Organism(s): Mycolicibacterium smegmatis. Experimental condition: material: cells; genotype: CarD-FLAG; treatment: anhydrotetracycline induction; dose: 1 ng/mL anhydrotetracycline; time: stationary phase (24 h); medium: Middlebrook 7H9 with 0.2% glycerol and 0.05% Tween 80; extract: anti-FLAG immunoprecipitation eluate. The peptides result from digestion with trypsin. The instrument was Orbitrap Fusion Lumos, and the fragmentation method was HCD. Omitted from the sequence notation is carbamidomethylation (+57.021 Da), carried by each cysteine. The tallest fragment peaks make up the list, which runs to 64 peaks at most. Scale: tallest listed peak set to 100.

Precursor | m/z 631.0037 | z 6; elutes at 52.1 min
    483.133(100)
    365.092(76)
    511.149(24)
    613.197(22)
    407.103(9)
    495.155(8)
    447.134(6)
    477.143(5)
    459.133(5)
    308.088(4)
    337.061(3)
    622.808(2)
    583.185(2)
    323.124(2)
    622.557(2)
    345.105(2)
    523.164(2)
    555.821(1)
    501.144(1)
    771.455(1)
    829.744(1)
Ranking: {"RLHAPPVPLEALPAVDAVVISHDHYDHLDIDTVR": 0.60}
What each peak is: 555.821 = b10++ | 771.455 = b7 | 829.744 = y22+++